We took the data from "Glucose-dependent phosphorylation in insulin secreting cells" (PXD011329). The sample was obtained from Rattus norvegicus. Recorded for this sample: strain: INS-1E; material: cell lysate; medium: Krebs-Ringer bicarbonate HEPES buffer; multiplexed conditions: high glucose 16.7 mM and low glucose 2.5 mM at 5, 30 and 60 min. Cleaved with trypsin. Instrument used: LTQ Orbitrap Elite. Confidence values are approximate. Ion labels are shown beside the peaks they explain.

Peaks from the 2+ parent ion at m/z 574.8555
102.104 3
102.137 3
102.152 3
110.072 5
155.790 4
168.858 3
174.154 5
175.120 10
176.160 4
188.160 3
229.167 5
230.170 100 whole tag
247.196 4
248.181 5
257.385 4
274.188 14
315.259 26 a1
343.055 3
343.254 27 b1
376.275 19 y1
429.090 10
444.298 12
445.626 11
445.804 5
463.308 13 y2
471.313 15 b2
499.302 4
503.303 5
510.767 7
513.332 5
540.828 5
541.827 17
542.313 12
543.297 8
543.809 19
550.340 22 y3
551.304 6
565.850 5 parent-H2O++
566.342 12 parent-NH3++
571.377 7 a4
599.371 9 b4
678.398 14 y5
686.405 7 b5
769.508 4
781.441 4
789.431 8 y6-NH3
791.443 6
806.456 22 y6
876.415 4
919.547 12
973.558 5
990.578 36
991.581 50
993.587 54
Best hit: (tmt)-LQGASSK(tmt) 95%
Elemental formula: C44[13C]8H91N11[15N]2O15; Bonds covered: 5 of 6; Species: Rattus norvegicus; Measured neutral mass: 1147.696 Da; Stretches of unproven order: G3-A4